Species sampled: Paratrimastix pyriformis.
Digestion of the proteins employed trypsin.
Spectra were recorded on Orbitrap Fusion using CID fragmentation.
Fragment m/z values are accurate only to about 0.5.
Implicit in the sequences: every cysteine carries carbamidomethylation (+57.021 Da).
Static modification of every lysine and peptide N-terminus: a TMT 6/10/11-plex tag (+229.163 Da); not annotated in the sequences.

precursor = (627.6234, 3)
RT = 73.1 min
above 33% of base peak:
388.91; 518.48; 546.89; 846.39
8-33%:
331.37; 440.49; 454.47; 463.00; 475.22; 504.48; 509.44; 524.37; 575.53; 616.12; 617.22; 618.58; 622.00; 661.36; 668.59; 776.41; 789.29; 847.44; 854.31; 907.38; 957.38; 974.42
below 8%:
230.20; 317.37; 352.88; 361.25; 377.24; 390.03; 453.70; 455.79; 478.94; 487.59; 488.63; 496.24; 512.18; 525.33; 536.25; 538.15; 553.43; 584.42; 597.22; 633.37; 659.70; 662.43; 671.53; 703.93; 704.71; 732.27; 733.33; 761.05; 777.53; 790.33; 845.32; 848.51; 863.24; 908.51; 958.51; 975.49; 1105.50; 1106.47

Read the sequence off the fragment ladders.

Neutral mass 1879.848 Da (precursor m/z 627.6234, 3+).

We read the y series from the C-terminus, starting from water plus a proton (19.018):
y 361.25: +342.23 = possibly R + W
y 475.22: +113.97 = N
y 617.22: +142.00 = tentatively A + A
y 732.27: +115.05 = D
y 789.29: +57.02 = G
y 846.39: +57.10 = G
y 974.42: +128.03 = Q
y 1105.50: +131.08 = M
End of the y ladder to MH+: 775.36 = an unread stretch

b-ion series, N-terminus onward, starting at 1.007 (a proton):
b1 377.24: +376.23 = F with the terminal +229.16
b2 524.37: +147.13 = F
b3 661.36: +136.99 = H
b4 776.41: +115.05 = D
b5 907.38: +130.97 = M

Sequence with mass gaps: FFHDMQGGD{142.00}N{342.23}.

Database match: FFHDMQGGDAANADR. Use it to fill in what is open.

142.00: AA, 142.074 by calculation
342.23: ADR, 342.165 by calculation
Its calculated mass is 1879.847 Da, and the precursor gives 1879.848.

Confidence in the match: 99%
What each peak is:
331.37	b3^2
361.25	y3
377.24	b1
388.91	b4^2
454.47	b5^2
475.22	y4
518.48	b6^2
524.37	b2
525.33	b2+i
546.89	b7^2
553.43	y11^2
575.53	b8^2
617.22	y6
622.00	parent-H2O^3
633.37	a3
661.36	b3
662.43	b3+i
668.59	b10^2
703.93	b11^2
732.27	y7
761.05	b12^2
776.41	b4
777.53	b4+i
789.29	y8
790.33	y8+i
846.39	y9
847.44	y9+i
854.31	b14^2
907.38	b5
908.51	b5+i
957.38	y10-NH3
958.51	y10-NH3+i
974.42	y10
975.49	y10+i
1105.50	y11
1106.47	y11+i